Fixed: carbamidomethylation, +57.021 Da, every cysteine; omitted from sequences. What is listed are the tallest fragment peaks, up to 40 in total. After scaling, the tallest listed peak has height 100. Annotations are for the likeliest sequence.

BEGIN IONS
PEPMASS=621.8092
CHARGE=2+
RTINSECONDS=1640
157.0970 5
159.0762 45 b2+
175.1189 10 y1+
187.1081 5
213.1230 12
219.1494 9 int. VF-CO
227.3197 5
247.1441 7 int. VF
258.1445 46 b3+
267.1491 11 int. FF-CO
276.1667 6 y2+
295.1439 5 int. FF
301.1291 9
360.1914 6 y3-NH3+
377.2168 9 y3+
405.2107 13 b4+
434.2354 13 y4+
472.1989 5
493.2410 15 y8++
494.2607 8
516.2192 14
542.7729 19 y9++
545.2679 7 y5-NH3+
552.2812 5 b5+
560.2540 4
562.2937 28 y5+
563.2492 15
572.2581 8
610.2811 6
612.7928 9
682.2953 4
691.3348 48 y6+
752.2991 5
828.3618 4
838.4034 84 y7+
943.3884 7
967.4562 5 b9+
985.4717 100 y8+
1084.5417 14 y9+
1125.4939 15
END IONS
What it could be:
1. SAVFFEQGTTR (0.99)
Modified residues: none
Formula: C55H83N15O18
Calculated mass: 1241.6041 Da
Cleavages seen: 9 of 10
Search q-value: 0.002
Observed mass: 1241.604 Da
Specificity: one end was not made by the enzyme

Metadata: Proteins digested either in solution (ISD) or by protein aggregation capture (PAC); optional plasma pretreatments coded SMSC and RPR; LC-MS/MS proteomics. The digest was prepared with trypsin. The fragments were produced by HCD.